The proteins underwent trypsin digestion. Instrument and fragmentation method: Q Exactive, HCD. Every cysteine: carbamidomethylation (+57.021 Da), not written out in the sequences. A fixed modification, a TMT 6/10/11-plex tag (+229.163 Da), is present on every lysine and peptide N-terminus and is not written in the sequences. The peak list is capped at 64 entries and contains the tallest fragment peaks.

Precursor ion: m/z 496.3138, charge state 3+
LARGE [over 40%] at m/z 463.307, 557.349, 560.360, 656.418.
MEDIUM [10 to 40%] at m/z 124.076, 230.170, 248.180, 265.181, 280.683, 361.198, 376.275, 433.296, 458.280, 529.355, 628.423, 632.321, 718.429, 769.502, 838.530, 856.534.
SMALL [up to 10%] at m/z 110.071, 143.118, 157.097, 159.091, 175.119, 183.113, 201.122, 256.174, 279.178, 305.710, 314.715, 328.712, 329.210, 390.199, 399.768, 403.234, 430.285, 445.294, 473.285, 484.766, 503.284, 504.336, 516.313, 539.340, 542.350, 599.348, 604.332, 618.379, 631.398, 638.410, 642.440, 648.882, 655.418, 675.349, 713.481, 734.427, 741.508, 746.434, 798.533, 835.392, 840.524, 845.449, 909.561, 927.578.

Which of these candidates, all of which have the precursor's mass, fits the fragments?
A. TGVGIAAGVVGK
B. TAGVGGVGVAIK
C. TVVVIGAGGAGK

C, sequence TVVVIGAGGAGK.

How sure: probable
Peak annotations: y1 376.275, b4 628.423, b3 529.355, tag ion 230.170, y2 433.296, b2 430.285, y5 618.379, b6 798.533, b5 741.508, y3 504.336, y7 746.434